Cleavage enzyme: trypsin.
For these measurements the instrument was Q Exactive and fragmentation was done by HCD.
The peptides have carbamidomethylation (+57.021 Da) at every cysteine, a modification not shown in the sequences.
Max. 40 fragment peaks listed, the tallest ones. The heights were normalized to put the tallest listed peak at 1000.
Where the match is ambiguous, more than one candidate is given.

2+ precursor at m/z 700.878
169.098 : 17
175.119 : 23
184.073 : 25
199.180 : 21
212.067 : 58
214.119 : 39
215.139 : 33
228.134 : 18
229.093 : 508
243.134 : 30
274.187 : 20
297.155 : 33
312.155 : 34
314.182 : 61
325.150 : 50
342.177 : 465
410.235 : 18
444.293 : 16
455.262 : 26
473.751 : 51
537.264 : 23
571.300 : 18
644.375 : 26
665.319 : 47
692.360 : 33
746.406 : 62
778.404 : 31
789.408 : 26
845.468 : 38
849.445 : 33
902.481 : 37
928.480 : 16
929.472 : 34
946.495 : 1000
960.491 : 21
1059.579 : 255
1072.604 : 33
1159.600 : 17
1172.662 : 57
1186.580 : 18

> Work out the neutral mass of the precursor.
1399.741 Da, calculated as (m/z − 1.00728) × 2.

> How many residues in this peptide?
13 residues.

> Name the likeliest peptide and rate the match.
{"NNILPAIQSSTSR": 0.99}

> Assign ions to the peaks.
175.119 [y1]; 537.264 [y5]; 665.319 [y6]; 778.404 [y7]; 849.445 [y8]; 946.495 [y9]; 473.751 [y9^2]; 1059.579 [y10]; 1172.662 [y11]; 229.093 [b2]; 342.177 [b3]; 455.262 [b4]; 928.480 [y9-H2O]; 929.472 [y9-NH3]; 212.067 [b2-NH3]; 325.150 [b3-NH3]; 314.182 [a3]; 692.360 [precursor-NH3^2]; 169.098 [internal PA]; 228.134 [internal NI]

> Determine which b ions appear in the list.
b2, b3 and b4.

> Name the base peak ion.
The peak at m/z 946.495 is y9: the last 9 residues (PAIQSSTSR), charge 1+.